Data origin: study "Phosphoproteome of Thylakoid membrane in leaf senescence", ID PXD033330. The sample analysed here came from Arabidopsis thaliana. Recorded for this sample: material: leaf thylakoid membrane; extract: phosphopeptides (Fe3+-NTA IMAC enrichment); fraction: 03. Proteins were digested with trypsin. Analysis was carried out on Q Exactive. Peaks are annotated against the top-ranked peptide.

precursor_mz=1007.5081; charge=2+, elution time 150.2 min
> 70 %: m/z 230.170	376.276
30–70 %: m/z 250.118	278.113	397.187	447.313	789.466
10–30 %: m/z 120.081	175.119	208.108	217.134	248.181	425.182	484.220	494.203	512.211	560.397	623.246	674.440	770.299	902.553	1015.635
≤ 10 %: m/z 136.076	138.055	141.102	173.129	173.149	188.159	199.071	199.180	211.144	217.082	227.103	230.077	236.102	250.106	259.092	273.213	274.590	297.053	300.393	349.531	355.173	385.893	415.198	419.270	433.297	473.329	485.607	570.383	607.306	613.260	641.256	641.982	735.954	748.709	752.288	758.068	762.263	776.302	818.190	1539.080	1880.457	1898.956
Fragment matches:
* 376.28 = y1 +K(+229.16)
* 447.31 = y2 +A
* 560.40 = y3 +L
* 674.44 = y4 +N
* 789.47 = y5 +D
* 902.55 = y6 +I
* 1015.64 = y7 +L
* 217.08 = b2 +(+42.01)-SS
* 199.07 = b2-H2O
* 120.08 = immonium F
* 230.17 = whole tag
Best match: (+42.01)-SSPFS(+79.97)EEILIDNLAK(+229.16), probability 0.60; alternatively (+42.01)-SS(+79.97)PFSEEILIDNLAK(+229.16), probability 0.30; alternatively (+42.01)-S(+79.97)SPFSEEILIDNLAK(+229.16), probability 0.10